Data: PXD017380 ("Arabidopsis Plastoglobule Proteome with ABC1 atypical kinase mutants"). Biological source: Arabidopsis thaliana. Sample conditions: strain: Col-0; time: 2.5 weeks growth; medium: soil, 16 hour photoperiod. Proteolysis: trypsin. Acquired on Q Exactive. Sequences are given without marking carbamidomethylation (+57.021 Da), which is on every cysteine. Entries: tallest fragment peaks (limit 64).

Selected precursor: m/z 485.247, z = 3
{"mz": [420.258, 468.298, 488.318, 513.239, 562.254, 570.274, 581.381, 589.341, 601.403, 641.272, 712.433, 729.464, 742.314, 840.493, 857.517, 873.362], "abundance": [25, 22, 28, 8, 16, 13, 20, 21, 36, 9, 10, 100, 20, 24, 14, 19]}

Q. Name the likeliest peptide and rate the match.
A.
- HLFDGDGMLHAIK (prob. 99%)

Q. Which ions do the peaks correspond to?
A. 468.298 -> y4, 513.239 -> b4, 562.254 -> b10++, 570.274 -> b5, 581.381 -> y5, 712.433 -> y6, 742.314 -> b7, 873.362 -> b8

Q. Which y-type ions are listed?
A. y4, y5 and y6.

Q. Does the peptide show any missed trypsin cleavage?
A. Zero.

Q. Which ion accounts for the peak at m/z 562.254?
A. Assignment for m/z 562.254: b10++, i.e. the first 10 residues (HLFDGDGMLH), charge 2+.